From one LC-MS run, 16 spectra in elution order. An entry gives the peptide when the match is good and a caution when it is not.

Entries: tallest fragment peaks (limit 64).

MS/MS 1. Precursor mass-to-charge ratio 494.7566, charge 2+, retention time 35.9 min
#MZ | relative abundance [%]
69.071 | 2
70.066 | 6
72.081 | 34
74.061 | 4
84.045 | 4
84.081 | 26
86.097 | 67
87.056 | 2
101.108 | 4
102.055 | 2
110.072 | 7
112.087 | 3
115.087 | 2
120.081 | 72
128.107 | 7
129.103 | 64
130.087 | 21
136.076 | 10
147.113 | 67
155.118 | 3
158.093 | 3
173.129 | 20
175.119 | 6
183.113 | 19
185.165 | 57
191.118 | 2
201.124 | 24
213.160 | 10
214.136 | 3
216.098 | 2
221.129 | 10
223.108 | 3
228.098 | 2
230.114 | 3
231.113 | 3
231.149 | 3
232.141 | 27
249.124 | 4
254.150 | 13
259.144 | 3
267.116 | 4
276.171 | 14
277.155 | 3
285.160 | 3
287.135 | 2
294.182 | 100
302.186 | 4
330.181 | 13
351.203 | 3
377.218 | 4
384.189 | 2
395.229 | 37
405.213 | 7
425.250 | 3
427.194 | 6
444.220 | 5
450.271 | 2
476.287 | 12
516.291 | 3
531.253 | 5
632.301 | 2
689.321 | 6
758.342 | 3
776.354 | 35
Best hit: VISGTSPDGR (confident, 99%)
Ion assignments: 86.097 imm(L/I); 185.165 a2; 776.354 y8; 72.081 imm(V); 232.141 y2; 213.160 b2; 175.119 y1; 427.194 y4-NH3; 689.321 y7; 70.066 imm(P); 444.220 y4; 531.253 y5; 74.061 imm(T); 758.342 y8-H2O; 158.093 y1-NH3; 112.087 imm(R-NH3); 632.301 y6

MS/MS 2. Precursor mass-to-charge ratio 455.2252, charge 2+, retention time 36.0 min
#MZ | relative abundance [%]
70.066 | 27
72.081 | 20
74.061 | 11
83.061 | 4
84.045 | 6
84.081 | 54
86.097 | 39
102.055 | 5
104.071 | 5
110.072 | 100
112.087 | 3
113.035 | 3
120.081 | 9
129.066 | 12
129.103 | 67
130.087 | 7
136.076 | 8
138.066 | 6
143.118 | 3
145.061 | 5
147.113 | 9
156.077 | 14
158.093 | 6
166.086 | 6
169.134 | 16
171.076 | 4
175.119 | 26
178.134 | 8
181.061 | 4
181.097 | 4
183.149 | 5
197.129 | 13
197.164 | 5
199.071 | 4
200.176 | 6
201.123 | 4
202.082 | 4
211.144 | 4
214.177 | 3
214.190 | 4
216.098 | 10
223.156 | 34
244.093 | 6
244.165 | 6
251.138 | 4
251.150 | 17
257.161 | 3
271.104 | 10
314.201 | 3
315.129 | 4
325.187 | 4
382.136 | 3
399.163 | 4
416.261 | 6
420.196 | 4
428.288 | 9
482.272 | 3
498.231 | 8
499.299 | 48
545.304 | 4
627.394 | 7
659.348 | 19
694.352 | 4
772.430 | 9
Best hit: TNPVVQDH (leaning, 75%)
Ion assignments: 110.072 imm(H); 70.066 imm(P); 72.081 imm(V); 156.077 y1; 74.061 a1; 216.098 b2; 271.104 y2; 498.231 y4; 84.045 imm(Q-NH3); 138.066 y1-H2O; 199.071 b2-NH3; 694.352 y6; 399.163 y3; 382.136 y3-NH3

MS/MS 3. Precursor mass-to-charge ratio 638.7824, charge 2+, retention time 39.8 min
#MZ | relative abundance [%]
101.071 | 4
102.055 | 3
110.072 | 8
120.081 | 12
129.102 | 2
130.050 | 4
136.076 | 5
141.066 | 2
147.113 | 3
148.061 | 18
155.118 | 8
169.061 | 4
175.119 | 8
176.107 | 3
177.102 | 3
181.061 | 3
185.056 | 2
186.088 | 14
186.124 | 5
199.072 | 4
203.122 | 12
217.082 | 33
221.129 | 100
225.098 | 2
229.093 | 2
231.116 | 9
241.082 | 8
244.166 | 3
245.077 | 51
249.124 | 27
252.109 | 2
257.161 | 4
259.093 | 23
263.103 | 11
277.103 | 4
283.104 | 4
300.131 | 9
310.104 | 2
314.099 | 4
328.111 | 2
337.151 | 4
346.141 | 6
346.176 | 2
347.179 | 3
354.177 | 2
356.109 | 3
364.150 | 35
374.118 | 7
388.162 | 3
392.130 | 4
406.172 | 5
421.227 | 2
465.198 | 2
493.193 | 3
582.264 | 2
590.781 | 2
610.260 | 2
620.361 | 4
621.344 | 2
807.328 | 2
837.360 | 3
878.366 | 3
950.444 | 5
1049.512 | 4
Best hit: ANNVATDANHSY (leaning, 80%)
Ion assignments: 186.088 b2; 300.131 b3; 110.072 imm(H); 136.076 imm(Y); 406.172 y3; 283.104 b3-NH3; 169.061 b2-NH3; 878.366 y8; 388.162 y3-H2O; 807.328 y7

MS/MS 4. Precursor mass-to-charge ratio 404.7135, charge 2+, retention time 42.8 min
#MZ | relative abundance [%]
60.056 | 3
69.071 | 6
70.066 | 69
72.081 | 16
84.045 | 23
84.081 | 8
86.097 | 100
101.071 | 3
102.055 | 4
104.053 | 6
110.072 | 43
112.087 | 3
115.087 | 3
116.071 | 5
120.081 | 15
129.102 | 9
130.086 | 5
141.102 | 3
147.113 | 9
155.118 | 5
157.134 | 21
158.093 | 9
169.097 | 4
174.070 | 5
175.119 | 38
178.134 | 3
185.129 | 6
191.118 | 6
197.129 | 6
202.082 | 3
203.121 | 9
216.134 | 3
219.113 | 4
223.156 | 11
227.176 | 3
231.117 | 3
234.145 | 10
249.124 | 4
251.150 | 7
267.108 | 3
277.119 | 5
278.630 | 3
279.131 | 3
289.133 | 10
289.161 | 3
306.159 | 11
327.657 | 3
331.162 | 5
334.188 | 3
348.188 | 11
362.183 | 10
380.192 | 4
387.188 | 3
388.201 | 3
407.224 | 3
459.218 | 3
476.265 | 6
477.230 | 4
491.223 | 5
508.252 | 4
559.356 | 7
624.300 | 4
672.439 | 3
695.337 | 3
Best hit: IAFENSK (fairly confident, 95%)
Ion assignments: 86.097 imm(L/I); 84.045 imm(E-H2O); 157.134 a2; 120.081 imm(F); 348.188 y3; 234.145 y2; 147.113 y1; 129.102 y1-H2O; 84.081 imm(K-NH3); 185.129 b2; 130.086 y1-NH3; 331.162 y3-NH3; 102.055 imm(E); 624.300 y5; 477.230 y4; 216.134 y2-H2O; 459.218 y4-H2O; 695.337 y6

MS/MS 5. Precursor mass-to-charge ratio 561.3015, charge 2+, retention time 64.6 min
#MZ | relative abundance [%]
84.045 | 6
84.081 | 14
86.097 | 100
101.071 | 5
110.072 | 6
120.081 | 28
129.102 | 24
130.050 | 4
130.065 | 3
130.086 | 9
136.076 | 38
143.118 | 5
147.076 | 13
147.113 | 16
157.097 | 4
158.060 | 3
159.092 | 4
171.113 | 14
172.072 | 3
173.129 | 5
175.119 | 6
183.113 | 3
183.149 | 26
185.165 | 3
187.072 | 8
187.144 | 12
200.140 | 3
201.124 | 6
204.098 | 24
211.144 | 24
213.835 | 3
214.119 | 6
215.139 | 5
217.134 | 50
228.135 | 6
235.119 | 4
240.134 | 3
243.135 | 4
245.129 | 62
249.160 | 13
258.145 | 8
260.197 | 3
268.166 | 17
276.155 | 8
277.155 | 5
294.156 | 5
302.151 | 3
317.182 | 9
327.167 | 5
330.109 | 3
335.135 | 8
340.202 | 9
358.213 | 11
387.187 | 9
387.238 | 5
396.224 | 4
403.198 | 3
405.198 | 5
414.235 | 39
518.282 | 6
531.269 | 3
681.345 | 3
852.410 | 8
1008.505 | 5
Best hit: IGVGNYLEEK (fairly confident, 90%)
Ion assignments: 86.097 imm(L/I); 136.076 imm(Y); 129.102 y1-H2O; 147.113 y1; 84.081 imm(K-NH3); 171.113 b2; 387.187 y3-H2O; 130.086 y1-NH3; 852.410 y7; 258.145 y2-H2O; 276.155 y2; 335.135 int. GNY; 518.282 y4; 84.045 imm(E-H2O); 214.119 int. GVG; 1008.505 y9; 143.118 a2; 405.198 y3; 681.345 y5

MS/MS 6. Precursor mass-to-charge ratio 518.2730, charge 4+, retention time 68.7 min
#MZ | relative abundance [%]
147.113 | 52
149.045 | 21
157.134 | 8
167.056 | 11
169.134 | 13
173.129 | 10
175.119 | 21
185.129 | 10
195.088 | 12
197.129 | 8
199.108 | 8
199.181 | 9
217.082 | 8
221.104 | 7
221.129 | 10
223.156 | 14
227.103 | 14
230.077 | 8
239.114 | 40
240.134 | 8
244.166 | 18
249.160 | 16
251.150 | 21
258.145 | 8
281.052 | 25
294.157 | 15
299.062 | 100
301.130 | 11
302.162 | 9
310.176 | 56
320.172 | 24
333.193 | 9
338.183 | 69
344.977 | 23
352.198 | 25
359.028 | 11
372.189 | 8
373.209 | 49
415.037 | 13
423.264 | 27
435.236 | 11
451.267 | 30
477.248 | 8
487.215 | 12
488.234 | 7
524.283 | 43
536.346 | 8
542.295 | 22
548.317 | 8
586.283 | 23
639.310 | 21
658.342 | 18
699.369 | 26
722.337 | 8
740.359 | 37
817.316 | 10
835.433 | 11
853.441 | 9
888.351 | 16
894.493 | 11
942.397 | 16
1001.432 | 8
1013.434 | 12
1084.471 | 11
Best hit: VTHLPVDNYHTDAAILYK (confident, 99%)
Ion assignments: 338.183 b3; 310.176 y2; 147.113 y1; 451.267 b4; 423.264 y3; 352.198 int. THL; 320.172 b3-H2O; 894.493 y8; 173.129 a2; 536.346 y4; 548.317 b5

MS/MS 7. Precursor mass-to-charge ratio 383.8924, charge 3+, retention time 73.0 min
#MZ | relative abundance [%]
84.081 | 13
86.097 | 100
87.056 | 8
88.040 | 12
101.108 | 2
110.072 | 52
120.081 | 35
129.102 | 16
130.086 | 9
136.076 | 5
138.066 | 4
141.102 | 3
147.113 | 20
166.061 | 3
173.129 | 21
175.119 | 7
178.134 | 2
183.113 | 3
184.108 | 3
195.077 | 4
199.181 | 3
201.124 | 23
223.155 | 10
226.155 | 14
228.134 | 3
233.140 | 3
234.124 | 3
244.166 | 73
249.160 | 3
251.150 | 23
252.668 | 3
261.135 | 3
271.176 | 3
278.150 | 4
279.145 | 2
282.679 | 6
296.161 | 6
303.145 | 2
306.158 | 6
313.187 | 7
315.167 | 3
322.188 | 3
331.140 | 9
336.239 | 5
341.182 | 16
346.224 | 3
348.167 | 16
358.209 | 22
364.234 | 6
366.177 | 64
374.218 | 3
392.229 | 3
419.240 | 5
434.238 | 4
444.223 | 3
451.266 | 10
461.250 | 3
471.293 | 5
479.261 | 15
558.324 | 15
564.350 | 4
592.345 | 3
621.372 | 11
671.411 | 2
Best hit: DLHLISINPK (confident, 99%)
Ion assignments: 86.097 imm(L/I); 244.166 y2; 366.177 b3; 110.072 imm(H); 251.150 int. LH; 201.124 a2; 358.209 y3; 147.113 y1; 341.182 y3-NH3; 129.102 y1-H2O; 348.167 b3-H2O; 558.324 y5; 479.261 b4; 226.155 y2-H2O; 84.081 imm(K-NH3); 88.040 a1; 451.266 a4; 223.155 int. LH-CO; 130.086 y1-NH3; 87.056 imm(N); 364.234 int. LHL; 471.293 y4; 564.350 a5; 461.250 b4-H2O; 315.167 int. SIN; 228.134 int. IN; 592.345 b5; 671.411 y6; 101.108 imm(K)

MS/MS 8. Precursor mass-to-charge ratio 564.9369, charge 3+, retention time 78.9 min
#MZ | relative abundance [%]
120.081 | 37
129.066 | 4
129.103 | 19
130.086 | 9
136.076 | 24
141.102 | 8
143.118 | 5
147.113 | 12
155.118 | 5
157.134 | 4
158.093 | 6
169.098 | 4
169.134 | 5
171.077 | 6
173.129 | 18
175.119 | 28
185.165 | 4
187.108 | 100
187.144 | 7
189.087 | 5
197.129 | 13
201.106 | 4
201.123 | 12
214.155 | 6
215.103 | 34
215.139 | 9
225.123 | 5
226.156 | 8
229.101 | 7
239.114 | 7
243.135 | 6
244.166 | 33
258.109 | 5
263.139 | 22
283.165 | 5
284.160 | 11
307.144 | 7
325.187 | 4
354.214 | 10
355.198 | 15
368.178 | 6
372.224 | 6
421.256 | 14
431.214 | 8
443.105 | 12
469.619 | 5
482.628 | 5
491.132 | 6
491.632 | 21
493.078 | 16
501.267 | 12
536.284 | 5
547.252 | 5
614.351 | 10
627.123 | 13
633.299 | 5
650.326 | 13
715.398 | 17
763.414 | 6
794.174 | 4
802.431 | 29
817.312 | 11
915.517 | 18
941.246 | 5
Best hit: HTEYGNDLLNN(deam)FVR (fairly confident, 95%)
Ion assignments: 120.081 imm(F); 175.119 y1; 136.076 imm(Y); 421.256 y3; 650.326 y5; 817.312 b7; 239.114 b2; 158.093 y1-NH3; 763.414 y6; 536.284 y4; 633.299 y5-NH3

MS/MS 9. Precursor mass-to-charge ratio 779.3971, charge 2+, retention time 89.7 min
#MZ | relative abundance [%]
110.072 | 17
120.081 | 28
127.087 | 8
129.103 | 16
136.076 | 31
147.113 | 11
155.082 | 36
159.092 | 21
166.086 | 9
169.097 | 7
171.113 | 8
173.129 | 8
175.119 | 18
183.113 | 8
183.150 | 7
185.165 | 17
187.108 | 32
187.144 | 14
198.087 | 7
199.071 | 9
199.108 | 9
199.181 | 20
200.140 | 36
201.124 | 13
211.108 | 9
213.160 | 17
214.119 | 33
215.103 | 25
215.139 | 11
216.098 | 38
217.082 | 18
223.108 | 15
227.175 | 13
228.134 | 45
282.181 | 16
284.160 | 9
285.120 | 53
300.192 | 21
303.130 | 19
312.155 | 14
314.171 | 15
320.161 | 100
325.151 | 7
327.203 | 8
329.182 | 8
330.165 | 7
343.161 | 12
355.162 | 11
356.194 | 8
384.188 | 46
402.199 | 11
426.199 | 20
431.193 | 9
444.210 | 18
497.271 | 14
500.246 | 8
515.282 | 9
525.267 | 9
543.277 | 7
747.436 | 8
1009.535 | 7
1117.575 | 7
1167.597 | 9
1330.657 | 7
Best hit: DVVATGVQNGVPTPGF (leaning, 80%)
Ion assignments: 320.161 y3; 187.108 a2; 120.081 imm(F); 215.103 b2; 223.108 y2; 314.171 b3; 166.086 y1; 525.267 b6-H2O; 515.282 a6; 329.182 int. VATG; 500.246 y5-H2O; 543.277 b6

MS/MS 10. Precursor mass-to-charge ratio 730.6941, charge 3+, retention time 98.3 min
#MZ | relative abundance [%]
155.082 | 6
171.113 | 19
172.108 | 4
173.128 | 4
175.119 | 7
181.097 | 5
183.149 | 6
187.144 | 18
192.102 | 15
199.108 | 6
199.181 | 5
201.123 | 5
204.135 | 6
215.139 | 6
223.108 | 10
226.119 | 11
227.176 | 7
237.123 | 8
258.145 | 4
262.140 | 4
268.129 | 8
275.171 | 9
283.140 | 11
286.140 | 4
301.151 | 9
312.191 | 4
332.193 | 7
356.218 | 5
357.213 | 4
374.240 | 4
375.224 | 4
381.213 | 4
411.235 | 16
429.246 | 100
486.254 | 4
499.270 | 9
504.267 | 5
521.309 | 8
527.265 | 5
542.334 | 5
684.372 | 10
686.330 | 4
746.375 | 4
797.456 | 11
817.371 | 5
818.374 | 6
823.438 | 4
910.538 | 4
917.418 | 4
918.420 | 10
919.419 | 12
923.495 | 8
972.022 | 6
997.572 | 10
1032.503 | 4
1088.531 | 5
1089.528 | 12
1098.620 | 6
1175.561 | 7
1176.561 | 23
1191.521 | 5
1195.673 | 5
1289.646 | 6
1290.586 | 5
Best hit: TLGSPITMVVTNDDFTHWR (leaning, 70%)
Ion assignments: 187.144 a2; 175.119 y1; 215.139 b2; 1191.521 y9; 1290.586 y10; 686.330 y11-H2O++; 746.375 y5

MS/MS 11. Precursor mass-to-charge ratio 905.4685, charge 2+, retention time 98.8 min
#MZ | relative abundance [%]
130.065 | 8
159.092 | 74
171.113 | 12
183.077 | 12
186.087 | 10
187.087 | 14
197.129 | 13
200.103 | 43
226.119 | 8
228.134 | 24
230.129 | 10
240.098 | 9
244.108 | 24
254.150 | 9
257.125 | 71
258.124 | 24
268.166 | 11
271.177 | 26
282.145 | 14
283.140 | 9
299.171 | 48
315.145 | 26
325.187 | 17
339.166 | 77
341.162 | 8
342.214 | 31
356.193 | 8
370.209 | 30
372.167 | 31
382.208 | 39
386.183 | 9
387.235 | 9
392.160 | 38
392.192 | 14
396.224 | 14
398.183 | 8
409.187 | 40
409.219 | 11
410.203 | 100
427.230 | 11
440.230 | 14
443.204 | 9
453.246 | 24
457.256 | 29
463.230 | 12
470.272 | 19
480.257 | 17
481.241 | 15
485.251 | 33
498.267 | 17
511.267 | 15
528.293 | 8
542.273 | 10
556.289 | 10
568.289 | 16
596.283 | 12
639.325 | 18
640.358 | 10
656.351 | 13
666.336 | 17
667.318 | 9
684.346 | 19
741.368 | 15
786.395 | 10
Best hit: LGEEAIIDLTQFSTSGK at M+1 (doubtful, 30%)
Ion assignments: 282.145 b3-H2O; 171.113 b2; 542.273 y10++

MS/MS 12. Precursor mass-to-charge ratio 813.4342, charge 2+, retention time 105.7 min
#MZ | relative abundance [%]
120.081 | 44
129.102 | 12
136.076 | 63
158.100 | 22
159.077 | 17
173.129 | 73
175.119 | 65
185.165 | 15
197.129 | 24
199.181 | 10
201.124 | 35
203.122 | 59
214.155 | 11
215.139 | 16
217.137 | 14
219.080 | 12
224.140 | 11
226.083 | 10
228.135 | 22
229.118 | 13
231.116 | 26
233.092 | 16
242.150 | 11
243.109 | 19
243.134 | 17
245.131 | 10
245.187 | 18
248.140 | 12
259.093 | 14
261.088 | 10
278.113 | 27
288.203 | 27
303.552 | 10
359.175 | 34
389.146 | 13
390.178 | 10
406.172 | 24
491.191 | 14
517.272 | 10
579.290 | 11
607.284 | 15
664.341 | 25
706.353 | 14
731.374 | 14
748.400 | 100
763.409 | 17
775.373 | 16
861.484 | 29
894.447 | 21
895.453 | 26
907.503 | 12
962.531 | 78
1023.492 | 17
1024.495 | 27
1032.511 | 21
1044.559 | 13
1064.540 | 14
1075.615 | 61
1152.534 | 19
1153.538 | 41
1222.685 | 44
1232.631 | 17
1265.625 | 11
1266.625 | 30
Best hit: TVGSLPSHDGLVSMLL (doubtful, 35%)
Ion assignments: 173.129 a2; 201.124 b2; 894.447 b9; 245.187 y2; 1232.631 b13-H2O; 1064.540 b11

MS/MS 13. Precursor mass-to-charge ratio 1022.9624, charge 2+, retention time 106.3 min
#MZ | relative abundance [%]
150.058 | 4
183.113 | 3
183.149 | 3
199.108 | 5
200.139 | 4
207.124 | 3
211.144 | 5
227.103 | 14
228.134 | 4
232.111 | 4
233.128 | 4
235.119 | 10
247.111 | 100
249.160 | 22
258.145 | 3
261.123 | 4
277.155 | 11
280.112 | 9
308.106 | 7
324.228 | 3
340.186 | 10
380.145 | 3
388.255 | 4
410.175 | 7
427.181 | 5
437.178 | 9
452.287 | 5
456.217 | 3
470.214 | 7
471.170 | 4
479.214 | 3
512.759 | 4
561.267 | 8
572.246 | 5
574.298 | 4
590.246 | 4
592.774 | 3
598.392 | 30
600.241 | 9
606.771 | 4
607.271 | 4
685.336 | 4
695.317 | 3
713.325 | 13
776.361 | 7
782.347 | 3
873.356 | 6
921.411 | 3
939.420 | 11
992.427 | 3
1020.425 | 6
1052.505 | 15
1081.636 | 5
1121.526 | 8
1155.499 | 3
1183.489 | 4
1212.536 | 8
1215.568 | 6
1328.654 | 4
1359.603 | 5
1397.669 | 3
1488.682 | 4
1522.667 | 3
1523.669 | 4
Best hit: LYPELPHSDYIC(cam)FYPM (confident, 99%)
Ion assignments: 247.111 y2; 249.160 a2; 1052.505 b9; 713.325 int. PHSDYI; 277.155 b2; 340.186 int. PEL; 437.178 int. PHSD; 600.241 int. PHSDY; 410.175 y3; 1215.568 b10; 574.298 int. PELPH; 1328.654 b11; 471.170 int. C(cam)FY; 1488.682 b12; 150.058 y1; 479.214 int. SDYI

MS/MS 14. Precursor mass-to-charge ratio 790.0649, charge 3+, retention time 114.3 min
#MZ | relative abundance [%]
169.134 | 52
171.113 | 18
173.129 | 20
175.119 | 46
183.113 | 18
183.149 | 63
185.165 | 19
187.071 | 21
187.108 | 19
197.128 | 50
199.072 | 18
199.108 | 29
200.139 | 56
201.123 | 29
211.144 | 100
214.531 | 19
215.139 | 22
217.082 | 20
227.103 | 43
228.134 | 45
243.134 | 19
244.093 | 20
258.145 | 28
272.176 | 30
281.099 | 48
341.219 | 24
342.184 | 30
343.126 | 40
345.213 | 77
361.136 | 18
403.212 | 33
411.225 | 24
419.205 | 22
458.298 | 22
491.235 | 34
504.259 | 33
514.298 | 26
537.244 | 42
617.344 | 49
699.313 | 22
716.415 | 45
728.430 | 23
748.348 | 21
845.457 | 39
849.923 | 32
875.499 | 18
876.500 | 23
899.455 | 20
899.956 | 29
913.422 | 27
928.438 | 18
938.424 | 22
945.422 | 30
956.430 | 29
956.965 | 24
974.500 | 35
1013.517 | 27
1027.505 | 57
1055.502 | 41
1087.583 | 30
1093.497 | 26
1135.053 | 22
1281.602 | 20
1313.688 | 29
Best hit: none found

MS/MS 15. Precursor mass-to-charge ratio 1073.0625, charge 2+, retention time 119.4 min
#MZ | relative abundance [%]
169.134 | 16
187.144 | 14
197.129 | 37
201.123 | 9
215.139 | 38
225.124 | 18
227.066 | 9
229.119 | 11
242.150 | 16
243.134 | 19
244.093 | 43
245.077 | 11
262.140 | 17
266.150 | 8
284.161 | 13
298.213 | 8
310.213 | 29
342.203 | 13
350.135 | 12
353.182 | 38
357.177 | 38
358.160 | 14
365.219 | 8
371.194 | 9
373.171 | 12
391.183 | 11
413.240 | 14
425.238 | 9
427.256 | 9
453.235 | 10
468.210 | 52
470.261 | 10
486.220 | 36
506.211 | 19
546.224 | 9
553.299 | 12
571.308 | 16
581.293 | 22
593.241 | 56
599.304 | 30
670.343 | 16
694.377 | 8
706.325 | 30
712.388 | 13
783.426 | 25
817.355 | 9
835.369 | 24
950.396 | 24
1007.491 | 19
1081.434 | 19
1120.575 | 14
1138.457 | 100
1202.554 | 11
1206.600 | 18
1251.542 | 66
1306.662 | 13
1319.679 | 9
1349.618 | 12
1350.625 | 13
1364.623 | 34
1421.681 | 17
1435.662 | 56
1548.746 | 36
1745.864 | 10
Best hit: LTIAPVSIFSDYTLEEFAK at M+1 (leaning, 65%)
Ion assignments: 215.139 b2; 197.129 b2-H2O; 310.213 b3-H2O; 187.144 a2; 1350.625 y11 iso1; 1349.618 y11; 1202.554 y10; 1745.864 y15; 201.123 y2-NH3; 365.219 y3

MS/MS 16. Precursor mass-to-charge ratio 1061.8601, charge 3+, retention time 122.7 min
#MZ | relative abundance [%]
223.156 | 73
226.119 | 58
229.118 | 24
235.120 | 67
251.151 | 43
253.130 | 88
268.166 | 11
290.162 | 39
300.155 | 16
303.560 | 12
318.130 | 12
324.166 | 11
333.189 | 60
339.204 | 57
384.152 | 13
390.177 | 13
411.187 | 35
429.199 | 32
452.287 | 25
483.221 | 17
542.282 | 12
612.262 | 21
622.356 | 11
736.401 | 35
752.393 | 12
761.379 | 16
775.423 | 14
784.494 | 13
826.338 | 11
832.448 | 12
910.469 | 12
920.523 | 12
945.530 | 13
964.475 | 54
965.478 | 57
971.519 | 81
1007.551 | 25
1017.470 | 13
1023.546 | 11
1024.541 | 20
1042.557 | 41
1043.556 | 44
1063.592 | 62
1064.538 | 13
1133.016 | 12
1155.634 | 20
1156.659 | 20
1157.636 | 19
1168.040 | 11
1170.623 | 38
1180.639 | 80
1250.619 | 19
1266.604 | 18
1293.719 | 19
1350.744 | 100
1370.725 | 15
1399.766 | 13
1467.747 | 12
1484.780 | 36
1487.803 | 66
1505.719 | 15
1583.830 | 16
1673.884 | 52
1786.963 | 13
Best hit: HISPFIEDAVEQMHNDGITEAITVVLAPH (tentative, 55%)
Ion assignments: 253.130 y2; 223.156 a2; 235.120 y2-H2O; 251.151 b2; 1266.604 b23-NH3++; 775.423 y15++; 1017.470 b18++; 324.166 y3; 1168.040 b21++

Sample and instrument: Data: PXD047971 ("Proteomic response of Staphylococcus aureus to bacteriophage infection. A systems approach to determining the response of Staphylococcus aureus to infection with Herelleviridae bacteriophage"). The sample analysed here came from Staphylococcus aureus. The sample: strain: SA191REV (sequence type 239); material: cells; medium: LB. The digestion used trypsin. The instrument used was Q Exactive HF.